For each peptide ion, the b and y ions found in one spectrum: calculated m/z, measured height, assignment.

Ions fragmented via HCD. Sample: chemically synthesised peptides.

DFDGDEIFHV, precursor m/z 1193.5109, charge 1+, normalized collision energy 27
255.145	100	y2
402.214	88	y3
515.298	28	y4
644.340	23	y5
679.221	55	b6
792.305	32	b7
816.389	50	y7
931.416	9	y8
939.373	30	b8
1076.432	56	b9
1078.484	14	y9

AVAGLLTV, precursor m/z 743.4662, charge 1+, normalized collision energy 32
171.113	8	b2
219.134	12	y2
242.150	14	b3
299.171	100	b4
332.218	7	y3
412.255	75	b5
525.340	12	b6
626.387	7	b7

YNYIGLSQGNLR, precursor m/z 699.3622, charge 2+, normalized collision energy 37
175.119	11	y1
278.114	100	b2
288.203	3	y2
402.246	2	y3
441.177	15	b3
459.267	8	y4
587.326	7	y5
674.358	25	y6
787.442	10	y7
844.464	78	y8
957.548	25	y9
1120.611	12	y10
1234.654	1	y11

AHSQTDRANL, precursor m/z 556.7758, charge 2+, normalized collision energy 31
209.103	70	b2
296.135	10	b3
473.283	7	y4
491.228	8	b9++
521.257	20	y9++
689.358	12	y6
817.416	23	y7
904.448	100	y8

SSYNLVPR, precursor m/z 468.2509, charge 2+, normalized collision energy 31
175.071	17	b2
175.119	16	y1
272.172	72	y2
338.135	2	b3
371.240	57	y3
381.219	3	y6++
452.178	5	b4
484.324	62	y4
565.262	4	b5
598.367	100	y5
761.430	43	y6
848.462	5	y7

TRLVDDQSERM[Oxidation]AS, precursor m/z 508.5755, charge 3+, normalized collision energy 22
106.050	39	y1
177.087	14	y2
258.156	7	b2
293.171	8	b5++
305.137	3	y5++
324.122	4	y3
348.653	24	y6++
350.685	35	b6++
371.240	7	b3
412.682	10	y7++
414.714	46	b7++
458.230	27	b8++
470.195	4	y8++
470.309	41	b4
480.223	27	y4
522.751	2	b9++
527.709	2	y9++
585.336	33	b5
600.802	13	b10++
609.266	39	y5
674.320	65	b11++
696.298	90	y6
700.362	38	b6
709.838	100	b12++
824.357	3	y7
828.421	17	b7
915.453	2	b8

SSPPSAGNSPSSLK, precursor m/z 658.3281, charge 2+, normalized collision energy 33
147.113	3	y1
260.197	1	y2
522.770	14	y11++
531.314	3	y5
571.296	100	y12++
618.346	1	y6
789.410	4	y8
860.447	3	y9
882.395	1	b10
947.479	5	y10
1044.532	13	y11
1141.585	1	y12